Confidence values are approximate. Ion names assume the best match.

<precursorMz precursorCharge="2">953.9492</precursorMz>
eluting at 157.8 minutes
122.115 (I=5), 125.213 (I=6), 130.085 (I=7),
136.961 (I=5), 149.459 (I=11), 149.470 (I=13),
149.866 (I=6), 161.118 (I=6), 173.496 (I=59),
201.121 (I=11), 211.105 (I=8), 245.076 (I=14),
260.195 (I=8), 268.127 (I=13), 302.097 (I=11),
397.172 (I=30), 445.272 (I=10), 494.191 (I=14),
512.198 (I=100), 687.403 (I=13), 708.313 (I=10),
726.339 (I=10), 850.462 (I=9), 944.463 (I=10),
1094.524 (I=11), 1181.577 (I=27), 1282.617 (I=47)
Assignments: 512.198 = b5; 1282.617 = y11; 397.172 = b4; 1181.577 = y10; 494.191 = b5-18; 245.076 = int ED; 268.127 = b3; 687.403 = y6; 1094.524 = y9; 302.097 = int GED; 708.313 = b7-18; 726.339 = b7; 445.272 = y4; 850.462 = y7; 260.195 = y2; 211.105 = b2; 130.085 = y1-17
Leading candidate: LN(-17.03)GEDITSDEYLENALK [0.75]; or none of these [0.25]
Measured neutral mass: 1905.884 Da

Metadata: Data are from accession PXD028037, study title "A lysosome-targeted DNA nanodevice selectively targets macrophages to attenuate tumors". The sample is from Mus musculus. The proteins had been digested by trypsin. Setup: Orbitrap Fusion Lumos, HCD.